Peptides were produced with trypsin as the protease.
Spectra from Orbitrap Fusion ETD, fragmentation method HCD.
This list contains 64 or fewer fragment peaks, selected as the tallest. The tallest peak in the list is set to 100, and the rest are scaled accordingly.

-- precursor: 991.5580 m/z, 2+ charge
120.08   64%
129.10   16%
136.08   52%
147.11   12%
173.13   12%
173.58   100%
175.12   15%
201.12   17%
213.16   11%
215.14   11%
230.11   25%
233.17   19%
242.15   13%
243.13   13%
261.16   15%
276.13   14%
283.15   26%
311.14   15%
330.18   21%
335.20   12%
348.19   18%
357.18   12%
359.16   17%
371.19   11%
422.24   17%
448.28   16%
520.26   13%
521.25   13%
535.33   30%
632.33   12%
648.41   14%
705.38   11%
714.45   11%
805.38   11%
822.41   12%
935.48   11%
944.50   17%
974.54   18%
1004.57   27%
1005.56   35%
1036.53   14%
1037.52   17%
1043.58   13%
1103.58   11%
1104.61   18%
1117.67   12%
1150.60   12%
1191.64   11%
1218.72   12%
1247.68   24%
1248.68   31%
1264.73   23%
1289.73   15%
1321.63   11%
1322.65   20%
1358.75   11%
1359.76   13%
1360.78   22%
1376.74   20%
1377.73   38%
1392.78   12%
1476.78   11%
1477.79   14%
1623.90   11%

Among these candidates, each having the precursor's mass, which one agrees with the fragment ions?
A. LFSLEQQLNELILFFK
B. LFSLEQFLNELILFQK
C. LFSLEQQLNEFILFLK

Chosen: B (LFSLEQFLNELILFQK). b and y ions matched: 5 for A, 10 for B and 5 for C.

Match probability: 0.99
Fragment assignments: 120.08 is F immonium | 535.33 is y4+ | 1004.57 is y8+ | 1264.73 is y10+ | 330.18 is b3-H2O+ | 233.17 is a2+ | 348.19 is b3+ | 422.24 is y3+ | 129.10 is y1-H2O+ | 261.16 is b2+ | 648.41 is y5+ | 1392.78 is y11+ | 1117.67 is y9+ | 147.11 is y1+ | 357.18 is LNE internal | 371.19 is LEQ internal